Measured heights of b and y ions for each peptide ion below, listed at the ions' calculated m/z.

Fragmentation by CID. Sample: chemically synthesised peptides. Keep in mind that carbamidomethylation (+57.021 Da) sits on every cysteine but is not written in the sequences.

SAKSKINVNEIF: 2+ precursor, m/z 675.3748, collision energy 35
<pre>
592.835 ... 100% b11(2+)
828.494 ... 19% b8
536.293 ... 18% b10(2+)
596.340 ... 16% y10(2+)
615.382 ... 15% b6
1071.579 ... 9% b10
942.537 ... 8% b9
1063.578 ... 8% y9
502.298 ... 6% b5
729.425 ... 6% b7
471.772 ... 4% b9(2+)
522.256 ... 4% y4
735.367 ... 3% y6
976.546 ... 3% y8
279.170 ... 2% y2
287.171 ... 2% b3
374.203 ... 2% b4
621.324 ... 2% y5
631.859 ... 2% y11(2+)
848.451 ... 2% y7
414.751 ... 1% b8(2+)
1184.663 ... 1% b11
</pre>

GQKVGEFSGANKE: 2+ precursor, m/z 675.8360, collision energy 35
<pre>
938.421 ... 100% y9
1075.517 ... 81% b11
602.309 ... 75% b12(2+)
1037.490 ... 66% y10
961.474 ... 56% b10
583.296 ... 44% y11(2+)
752.357 ... 41% y7
413.251 ... 38% b4
605.289 ... 33% y6
599.315 ... 32% b6
746.383 ... 27% b7
833.415 ... 23% b8
890.437 ... 23% b9
518.257 ... 19% y5
1165.585 ... 14% y11
881.400 ... 13% y8
276.155 ... 10% y2
390.198 ... 10% y3
314.182 ... 9% b3
441.204 ... 9% y8(2+)
470.272 ... 6% b5
538.262 ... 6% b11(2+)
519.249 ... 5% y10(2+)
1203.612 ... 5% b12
461.235 ... 4% y4
373.695 ... 3% b7(2+)
481.241 ... 3% b10(2+)
647.325 ... 1% y12(2+)
</pre>

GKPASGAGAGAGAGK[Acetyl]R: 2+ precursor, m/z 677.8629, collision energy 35
<pre>
585.305 ... 100% y14(2+)
786.422 ... 15% y9
1169.602 ... 14% y14
658.363 ... 13% y7
914.480 ... 11% y11
1001.512 ... 11% y12
530.305 ... 7% y5
569.304 ... 5% b7
697.363 ... 4% b9
729.400 ... 4% y8
857.459 ... 4% y10
402.246 ... 3% y3
601.342 ... 3% y6
1072.549 ... 3% y13
441.246 ... 2% b5
473.283 ... 2% y4
501.260 ... 2% y12(2+)
626.326 ... 2% b8
825.421 ... 2% b11
953.480 ... 2% b13
313.666 ... 1% b8(2+)
498.267 ... 1% b6
754.384 ... 1% b10
1180.607 ... 1% b15
</pre>

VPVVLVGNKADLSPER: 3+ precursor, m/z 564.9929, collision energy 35
<pre>
748.925 ... 100% y14(2+)
649.857 ... 98% y12(2+)
699.391 ... 96% y13(2+)
543.781 ... 73% y10(2+)
593.315 ... 64% y11(2+)
797.452 ... 46% y15(2+)
488.246 ... 29% y4
508.349 ... 29% b5
546.824 ... 27% b11(2+)
716.357 ... 23% y6
296.197 ... 21% b3
401.214 ... 21% y3
601.330 ... 21% y5
607.418 ... 21% b6
489.311 ... 18% b10(2+)
395.265 ... 14% b4
197.128 ... 12% b2
787.394 ... 12% y7
515.270 ... 11% y9(2+)
603.366 ... 11% b12(2+)
458.248 ... 4% y8(2+)
646.882 ... 4% b13(2+)
664.439 ... 4% b7
695.409 ... 4% b14(2+)
759.930 ... 4% b15(2+)
201.111 ... 2% y3(2+)
244.627 ... 2% y4(2+)
778.482 ... 2% b8
906.577 ... 2% b9
1092.641 ... 2% b11
</pre>

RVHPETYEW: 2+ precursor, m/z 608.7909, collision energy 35
<pre>
506.746 ... 100% b8(2+)
393.236 ... 72% b3
824.346 ... 58% y6
1012.485 ... 30% b8
883.442 ... 27% b7
497.203 ... 20% y3
619.331 ... 14% b5
720.379 ... 13% b6
442.225 ... 10% b7(2+)
598.251 ... 10% y4
205.097 ... 8% y1
490.288 ... 8% b4
360.693 ... 6% b6(2+)
334.140 ... 5% y2
256.177 ... 4% b2
481.206 ... 4% y7(2+)
530.740 ... 3% y8(2+)
727.293 ... 3% y5
961.405 ... 3% y7
310.169 ... 2% b5(2+)
245.648 ... 1% b4(2+)
</pre>

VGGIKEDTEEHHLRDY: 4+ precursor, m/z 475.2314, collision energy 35
<pre>
600.276 ... 100% y9(2+)
581.276 ... 28% y14(3+)
572.948 ... 13% b15(3+)
182.081 ... 2% y1
420.709 ... 2% y6(2+)
534.606 ... 2% b14(3+)
352.180 ... 1% y5(2+)
524.574 ... 1% y12(3+)
</pre>

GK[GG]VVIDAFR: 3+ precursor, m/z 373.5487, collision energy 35
<pre>
508.251 ... 100% y4
306.197 ... 57% b5(2+)
498.303 ... 57% b4
399.235 ... 49% b3
621.336 ... 49% y5
311.171 ... 47% y5(2+)
249.655 ... 40% b4(2+)
363.711 ... 32% b6(2+)
393.224 ... 31% y3
254.629 ... 24% y4(2+)
322.187 ... 19% y2
360.706 ... 13% y6(2+)
611.388 ... 12% b5
300.167 ... 9% b2
410.240 ... 6% y7(2+)
197.116 ... 4% y3(2+)
175.119 ... 3% y1
726.414 ... 3% b6
200.121 ... 1% b3(2+)
</pre>

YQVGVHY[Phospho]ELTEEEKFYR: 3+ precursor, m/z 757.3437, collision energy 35
<pre>
989.951 ... 100% y15(2+)
940.417 ... 96% y14(2+)
862.372 ... 35% y12(2+)
292.129 ... 19% b2
485.251 ... 11% y3
742.388 ... 11% y5
911.906 ... 10% y13(2+)
613.346 ... 9% y4
793.842 ... 9% y11(2+)
871.431 ... 8% y6
551.264 ... 7% y8(2+)
607.806 ... 6% y9(2+)
684.346 ... 6% b6
1000.473 ... 6% y7
1101.521 ... 5% y8
391.198 ... 4% b3
1169.503 ... 4% b9
338.182 ... 3% y2
436.219 ... 3% y6(2+)
635.779 ... 3% b10(2+)
1048.456 ... 3% b16(2+)
371.698 ... 2% y5(2+)
500.740 ... 2% y7(2+)
547.287 ... 2% b5
700.300 ... 2% b11(2+)
966.924 ... 2% b15(2+)
1056.419 ... 2% b8
1270.550 ... 2% b10
1399.593 ... 2% b11
307.176 ... 1% y4(2+)
448.219 ... 1% b4
585.255 ... 1% b9(2+)
672.328 ... 1% y10(2+)
829.343 ... 1% b13(2+)
1214.605 ... 1% y9
1343.648 ... 1% y10
1528.636 ... 1% b12
1586.677 ... 1% y11
1657.678 ... 1% b13
</pre>